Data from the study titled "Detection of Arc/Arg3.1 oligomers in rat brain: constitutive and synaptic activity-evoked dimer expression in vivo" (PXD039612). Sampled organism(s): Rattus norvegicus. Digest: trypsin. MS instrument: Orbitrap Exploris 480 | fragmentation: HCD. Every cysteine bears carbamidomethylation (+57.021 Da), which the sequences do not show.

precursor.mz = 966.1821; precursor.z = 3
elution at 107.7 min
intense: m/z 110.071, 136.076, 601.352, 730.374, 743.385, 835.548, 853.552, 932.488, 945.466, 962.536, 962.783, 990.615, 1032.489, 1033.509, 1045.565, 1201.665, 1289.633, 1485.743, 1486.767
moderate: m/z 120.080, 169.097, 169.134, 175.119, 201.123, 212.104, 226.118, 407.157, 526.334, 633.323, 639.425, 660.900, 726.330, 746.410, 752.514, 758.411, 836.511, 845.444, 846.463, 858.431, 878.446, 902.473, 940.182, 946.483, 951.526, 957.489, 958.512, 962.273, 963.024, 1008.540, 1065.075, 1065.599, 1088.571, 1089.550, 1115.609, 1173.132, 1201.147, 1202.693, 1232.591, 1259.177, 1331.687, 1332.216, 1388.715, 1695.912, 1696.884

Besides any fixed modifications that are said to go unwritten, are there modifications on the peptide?
None.

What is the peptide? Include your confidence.
YQDLLISSPALPLPVGSLSSQPESLER
Certainty: almost certain
Other candidates: -

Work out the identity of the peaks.
y6 at 730.37, y9 at 1032.49, y14 at 1485.74, b11 at 1201.67, y12 at 1289.63, y14 2+ at 743.39, y8 at 945.47, imm. Y at 136.08, y16 at 1695.91, b3 at 407.16, b5 at 633.32, y1 at 175.12, y11 at 1232.59, b10 at 1088.57, b6 at 746.41, y13 at 1388.72, y7 at 858.43, b8-H2O at 902.47